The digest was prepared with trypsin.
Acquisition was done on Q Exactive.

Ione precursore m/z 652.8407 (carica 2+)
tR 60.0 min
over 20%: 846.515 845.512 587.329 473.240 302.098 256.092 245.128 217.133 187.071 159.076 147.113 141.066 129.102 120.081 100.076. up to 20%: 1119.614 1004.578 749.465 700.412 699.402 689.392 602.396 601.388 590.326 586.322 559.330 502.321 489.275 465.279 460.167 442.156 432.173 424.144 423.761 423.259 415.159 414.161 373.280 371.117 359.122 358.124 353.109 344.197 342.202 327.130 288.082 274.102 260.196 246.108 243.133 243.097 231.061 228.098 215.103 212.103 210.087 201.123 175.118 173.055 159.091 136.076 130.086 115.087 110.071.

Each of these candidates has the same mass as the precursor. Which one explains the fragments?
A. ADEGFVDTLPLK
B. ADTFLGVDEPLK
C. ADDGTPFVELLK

Option C: ADDGTPFVELLK. Matched b and y ions by option: 3 for A, 3 for B and 11 for C.

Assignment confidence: 99%
Ion assignments:
  120.081 immonium F
  129.102 y1-H2O
  130.086 y1-NH3
  147.113 y1
  159.076 a2
  187.071 b2
  260.196 y2
  274.102 a3
  288.082 int DDG
  302.098 b3
  342.202 int VEL
  344.197 int PFV
  359.122 b4
  373.280 y3
  423.259 y7++
  432.173 a5
  442.156 b5-H2O
  460.167 b5
  473.240 int PFVE
  502.321 y4
  586.322 int PFVEL
  601.388 y5
  699.402 int PFVELL
  845.512 y7